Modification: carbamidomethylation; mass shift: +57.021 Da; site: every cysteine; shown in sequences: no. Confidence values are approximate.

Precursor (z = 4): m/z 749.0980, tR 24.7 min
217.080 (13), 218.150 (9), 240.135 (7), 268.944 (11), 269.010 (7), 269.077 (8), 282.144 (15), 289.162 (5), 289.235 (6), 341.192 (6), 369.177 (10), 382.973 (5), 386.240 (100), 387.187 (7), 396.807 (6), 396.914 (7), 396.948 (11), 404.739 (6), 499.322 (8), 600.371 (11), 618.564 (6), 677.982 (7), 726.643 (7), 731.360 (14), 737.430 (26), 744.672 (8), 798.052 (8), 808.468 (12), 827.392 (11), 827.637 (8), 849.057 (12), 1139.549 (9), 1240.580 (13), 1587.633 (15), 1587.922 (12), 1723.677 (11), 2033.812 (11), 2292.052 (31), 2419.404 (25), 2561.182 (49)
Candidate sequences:
#1 SEPTTSVSDENHQKQDADTDAHTIPAAK (90%)
Modified residues: none; Monoisotopic mass: 2992.3646 Da; Explained intensity: 51%; From protein: Uncharacterized protein (FUT82_16055, A0AAE6IW89); Stretches of unproven order: S1-E2, P3-V7, S8-D20, P25-A26, A27-K28
Labelled peaks:
217.080 13 b2
218.150 9 y2
240.135 7 int PAA
268.944 11 ?
269.010 7 ?
269.077 8 ?
282.144 15 ?
289.162 5 ?
289.235 6 ?
341.192 6 ?
369.177 10 ?
382.973 5 ?
386.240 100 y4
387.187 7 int PTTS
396.807 6 ?
396.914 7 ?
396.948 11 ?
404.739 6 y8(2+)
499.322 8 y5
600.371 11 y6
618.564 6 ?
677.982 7 ?
726.643 7 ?
731.360 14 ?
737.430 26 y7
744.672 8 ?
798.052 8 ?
808.468 12 y8
827.392 11 ?
827.637 8 ?
849.057 12 ?
1139.549 9 ?
1240.580 13 ?
1587.633 15 ?
1587.922 12 ?
1723.677 11 ?
2033.812 11 ?
2292.052 31 y21
2419.404 25 ?
2561.182 49 y24-H2O

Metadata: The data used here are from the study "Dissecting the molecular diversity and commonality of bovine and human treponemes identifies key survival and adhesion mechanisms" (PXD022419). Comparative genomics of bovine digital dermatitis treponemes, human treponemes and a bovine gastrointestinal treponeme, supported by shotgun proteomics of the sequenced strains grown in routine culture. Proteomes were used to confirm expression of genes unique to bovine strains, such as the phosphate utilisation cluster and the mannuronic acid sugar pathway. Sample details: organism: Treponema phagedenis; material: cell pellet. Digestion of the proteins employed trypsin. Mass spectrometer used: Q Exactive.